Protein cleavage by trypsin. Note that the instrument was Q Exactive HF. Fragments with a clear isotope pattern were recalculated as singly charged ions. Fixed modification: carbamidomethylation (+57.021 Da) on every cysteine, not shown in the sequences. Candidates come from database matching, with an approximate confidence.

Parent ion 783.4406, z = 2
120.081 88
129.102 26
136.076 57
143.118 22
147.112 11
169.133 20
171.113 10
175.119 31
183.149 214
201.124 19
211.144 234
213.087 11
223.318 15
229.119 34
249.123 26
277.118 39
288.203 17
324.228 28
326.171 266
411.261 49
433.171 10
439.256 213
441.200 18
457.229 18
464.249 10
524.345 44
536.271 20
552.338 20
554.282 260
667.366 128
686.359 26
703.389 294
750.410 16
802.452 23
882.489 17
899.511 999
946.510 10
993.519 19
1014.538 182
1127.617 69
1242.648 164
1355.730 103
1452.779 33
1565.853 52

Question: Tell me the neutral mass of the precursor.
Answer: Mass (neutral) 1564.867 Da, computed as (m/z − 1.00728) × 2.

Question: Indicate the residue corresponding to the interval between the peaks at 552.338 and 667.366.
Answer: Gap: 115.028 | Match: aspartate (D) | Residue mass: 115.027

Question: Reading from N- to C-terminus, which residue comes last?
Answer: Arginine, written R.

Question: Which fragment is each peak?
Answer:
immonium F: 120.081
y1: 175.119
a2: 183.149
internal ID-CO: 201.124
b2: 211.144
internal DP: 213.087
internal ID: 229.119
y2: 288.203
b3: 324.228
internal PID: 326.171
a4: 411.261
b4: 439.256
internal DLDP: 441.200
internal IDLD: 457.229
a5: 524.345
b5: 552.338
internal PIDLD: 554.282
b6: 667.366
y6-NH3: 686.359
y6: 703.389
y7: 802.452
y8-NH3: 882.489
y8: 899.511
y9: 1014.538
y10: 1127.617
y11: 1242.648
y12: 1355.730
y13: 1452.779

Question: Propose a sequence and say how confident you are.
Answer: IPIDLDPVPGFNLR, probability 99%